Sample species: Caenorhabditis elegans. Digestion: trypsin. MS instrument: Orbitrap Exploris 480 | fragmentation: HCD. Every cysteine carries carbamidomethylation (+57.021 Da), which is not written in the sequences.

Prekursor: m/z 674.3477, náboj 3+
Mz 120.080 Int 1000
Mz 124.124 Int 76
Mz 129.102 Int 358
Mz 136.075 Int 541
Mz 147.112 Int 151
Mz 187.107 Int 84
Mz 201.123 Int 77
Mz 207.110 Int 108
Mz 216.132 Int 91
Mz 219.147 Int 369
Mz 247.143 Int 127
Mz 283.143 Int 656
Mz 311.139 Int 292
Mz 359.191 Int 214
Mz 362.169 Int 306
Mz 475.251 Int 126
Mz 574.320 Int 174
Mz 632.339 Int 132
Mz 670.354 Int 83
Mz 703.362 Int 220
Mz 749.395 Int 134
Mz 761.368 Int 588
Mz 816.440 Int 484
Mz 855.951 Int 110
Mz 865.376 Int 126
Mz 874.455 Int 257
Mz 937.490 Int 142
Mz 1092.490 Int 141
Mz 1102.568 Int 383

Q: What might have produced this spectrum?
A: FYVDKFYEILESKPDK
Assignment confidence: confident, 99%

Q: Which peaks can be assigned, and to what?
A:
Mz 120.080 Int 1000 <imm F>
Mz 124.124 Int 76 <none>
Mz 129.102 Int 358 <y(1)-H2O>
Mz 136.075 Int 541 <imm Y>
Mz 147.112 Int 151 <y(1)>
Mz 187.107 Int 84 <none>
Mz 201.123 Int 77 <none>
Mz 207.110 Int 108 <none>
Mz 216.132 Int 91 <int. SK>
Mz 219.147 Int 369 <none>
Mz 247.143 Int 127 <none>
Mz 283.143 Int 656 <a(2)>
Mz 311.139 Int 292 <b(2)>
Mz 359.191 Int 214 <y(3)>
Mz 362.169 Int 306 <none>
Mz 475.251 Int 126 <none>
Mz 574.320 Int 174 <y(5)>
Mz 632.339 Int 132 <none>
Mz 670.354 Int 83 <none>
Mz 703.362 Int 220 <y(6)>
Mz 749.395 Int 134 <none>
Mz 761.368 Int 588 <none>
Mz 816.440 Int 484 <y(7)>
Mz 855.951 Int 110 <y(14)(2+)>
Mz 865.376 Int 126 <none>
Mz 874.455 Int 257 <none>
Mz 937.490 Int 142 <y(15)(2+)>
Mz 1092.490 Int 141 <b(8)>
Mz 1102.568 Int 383 <none>